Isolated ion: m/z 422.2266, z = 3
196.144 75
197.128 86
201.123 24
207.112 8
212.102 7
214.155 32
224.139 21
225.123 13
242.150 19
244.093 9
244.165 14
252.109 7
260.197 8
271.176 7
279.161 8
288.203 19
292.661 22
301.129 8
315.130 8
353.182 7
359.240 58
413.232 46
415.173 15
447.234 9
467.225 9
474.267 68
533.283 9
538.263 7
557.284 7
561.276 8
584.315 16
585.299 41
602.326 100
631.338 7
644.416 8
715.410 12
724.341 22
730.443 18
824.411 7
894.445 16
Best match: SLAVAVYNHYK - 90%
Precursor error: -2.5 ppm
Explained intensity: 11%
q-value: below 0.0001
Protein's organism: Chlorobaculum tepidum
Measured neutral mass: 1263.658 Da
Identified fragments:
ion	m/z
y3	447.23
y4	561.28
y5	724.34
y7	894.45
b2	201.12
a3	244.17

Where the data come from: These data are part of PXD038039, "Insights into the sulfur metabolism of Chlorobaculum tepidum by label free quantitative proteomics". Organism(s): Chlorobaculum tepidum TLS. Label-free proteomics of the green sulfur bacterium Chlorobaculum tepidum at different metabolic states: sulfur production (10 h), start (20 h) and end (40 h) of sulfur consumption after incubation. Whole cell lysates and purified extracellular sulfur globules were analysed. The sample: material: whole cell lysate; time: 40 hours post incubation. Digestion enzyme: trypsin. Fragmented by HCD.